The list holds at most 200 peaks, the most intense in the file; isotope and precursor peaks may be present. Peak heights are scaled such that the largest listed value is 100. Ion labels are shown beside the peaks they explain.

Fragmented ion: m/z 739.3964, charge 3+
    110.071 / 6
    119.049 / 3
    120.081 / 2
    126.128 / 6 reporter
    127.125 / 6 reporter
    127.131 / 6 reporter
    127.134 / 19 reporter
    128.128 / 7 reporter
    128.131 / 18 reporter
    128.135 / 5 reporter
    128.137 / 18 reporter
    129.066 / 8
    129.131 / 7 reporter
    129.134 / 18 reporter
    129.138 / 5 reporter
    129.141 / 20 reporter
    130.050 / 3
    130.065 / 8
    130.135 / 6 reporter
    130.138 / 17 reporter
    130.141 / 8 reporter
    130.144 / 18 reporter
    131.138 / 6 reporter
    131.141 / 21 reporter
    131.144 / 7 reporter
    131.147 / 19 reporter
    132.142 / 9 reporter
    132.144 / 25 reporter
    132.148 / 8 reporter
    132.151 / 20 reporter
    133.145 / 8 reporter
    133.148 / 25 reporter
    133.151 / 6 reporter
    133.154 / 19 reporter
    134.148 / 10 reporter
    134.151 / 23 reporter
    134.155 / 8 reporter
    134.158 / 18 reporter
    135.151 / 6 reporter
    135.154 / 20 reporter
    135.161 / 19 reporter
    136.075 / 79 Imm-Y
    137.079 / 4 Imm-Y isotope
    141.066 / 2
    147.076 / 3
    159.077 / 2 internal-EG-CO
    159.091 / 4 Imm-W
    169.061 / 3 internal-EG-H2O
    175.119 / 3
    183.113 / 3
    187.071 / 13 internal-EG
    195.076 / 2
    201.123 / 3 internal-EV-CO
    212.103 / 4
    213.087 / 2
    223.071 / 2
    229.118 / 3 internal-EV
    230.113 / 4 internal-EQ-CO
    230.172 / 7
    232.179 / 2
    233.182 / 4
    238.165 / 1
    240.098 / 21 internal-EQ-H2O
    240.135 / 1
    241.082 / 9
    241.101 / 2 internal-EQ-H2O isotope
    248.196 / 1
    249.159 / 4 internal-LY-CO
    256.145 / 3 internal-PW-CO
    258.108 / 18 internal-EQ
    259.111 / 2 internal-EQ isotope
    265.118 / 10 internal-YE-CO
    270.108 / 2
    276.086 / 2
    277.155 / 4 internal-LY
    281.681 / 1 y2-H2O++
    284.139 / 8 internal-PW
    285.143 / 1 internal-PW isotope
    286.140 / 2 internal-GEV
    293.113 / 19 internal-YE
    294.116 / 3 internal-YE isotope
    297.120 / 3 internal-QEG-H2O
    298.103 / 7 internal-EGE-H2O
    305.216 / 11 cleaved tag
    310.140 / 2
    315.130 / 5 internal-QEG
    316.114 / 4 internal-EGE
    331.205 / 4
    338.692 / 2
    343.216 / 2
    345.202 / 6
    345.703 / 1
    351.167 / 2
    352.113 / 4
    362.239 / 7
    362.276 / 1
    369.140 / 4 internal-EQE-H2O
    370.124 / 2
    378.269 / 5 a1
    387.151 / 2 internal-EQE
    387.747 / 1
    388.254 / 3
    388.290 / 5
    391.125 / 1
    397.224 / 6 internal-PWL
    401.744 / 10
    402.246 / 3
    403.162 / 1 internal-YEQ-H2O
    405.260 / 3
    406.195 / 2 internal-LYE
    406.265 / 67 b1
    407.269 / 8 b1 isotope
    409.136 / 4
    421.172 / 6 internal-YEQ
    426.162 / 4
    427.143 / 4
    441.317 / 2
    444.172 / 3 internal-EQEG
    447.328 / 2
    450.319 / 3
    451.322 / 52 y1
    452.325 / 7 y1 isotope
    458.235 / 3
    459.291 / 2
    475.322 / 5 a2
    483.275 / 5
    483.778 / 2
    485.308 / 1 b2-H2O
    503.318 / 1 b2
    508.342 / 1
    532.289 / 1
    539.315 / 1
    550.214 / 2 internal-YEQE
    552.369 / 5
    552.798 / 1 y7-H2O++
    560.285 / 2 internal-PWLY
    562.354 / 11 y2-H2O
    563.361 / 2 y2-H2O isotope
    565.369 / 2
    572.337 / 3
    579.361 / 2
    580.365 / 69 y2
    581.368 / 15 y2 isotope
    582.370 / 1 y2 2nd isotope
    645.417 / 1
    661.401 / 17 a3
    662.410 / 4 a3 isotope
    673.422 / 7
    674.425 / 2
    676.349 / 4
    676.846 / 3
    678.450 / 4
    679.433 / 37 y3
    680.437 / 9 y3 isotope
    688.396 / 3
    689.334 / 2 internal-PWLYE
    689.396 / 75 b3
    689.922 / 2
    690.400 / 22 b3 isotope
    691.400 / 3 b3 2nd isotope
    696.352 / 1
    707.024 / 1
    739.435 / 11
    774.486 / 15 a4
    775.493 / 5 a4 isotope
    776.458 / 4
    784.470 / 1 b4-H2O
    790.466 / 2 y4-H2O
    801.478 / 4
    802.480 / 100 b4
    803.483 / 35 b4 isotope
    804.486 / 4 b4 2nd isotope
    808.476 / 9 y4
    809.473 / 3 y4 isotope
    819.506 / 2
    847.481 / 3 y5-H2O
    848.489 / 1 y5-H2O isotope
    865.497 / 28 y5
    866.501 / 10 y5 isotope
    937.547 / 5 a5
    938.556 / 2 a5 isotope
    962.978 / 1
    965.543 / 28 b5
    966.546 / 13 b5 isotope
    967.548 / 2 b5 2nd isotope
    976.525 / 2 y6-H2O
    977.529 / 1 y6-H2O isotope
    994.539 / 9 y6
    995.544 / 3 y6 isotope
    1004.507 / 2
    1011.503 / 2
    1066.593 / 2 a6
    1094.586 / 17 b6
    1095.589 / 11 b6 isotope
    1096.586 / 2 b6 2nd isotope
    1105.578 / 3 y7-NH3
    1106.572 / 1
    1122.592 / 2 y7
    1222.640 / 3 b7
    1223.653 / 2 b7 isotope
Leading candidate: (tmtpro)-TPWLYEQEGEVEK(tmtpro) 0.99
Precursor error: +0.7 ppm; Bond coverage: 12 of 12

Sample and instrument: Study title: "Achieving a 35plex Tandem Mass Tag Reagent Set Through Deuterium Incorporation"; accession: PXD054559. Sample origin: Homo sapiens. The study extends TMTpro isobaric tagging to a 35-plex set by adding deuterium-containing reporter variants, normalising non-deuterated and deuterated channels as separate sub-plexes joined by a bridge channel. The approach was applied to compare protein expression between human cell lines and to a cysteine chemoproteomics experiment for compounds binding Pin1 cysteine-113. Experimental condition: material: cells. The enzyme used for digestion was trypsin. Dissociation method: HCD.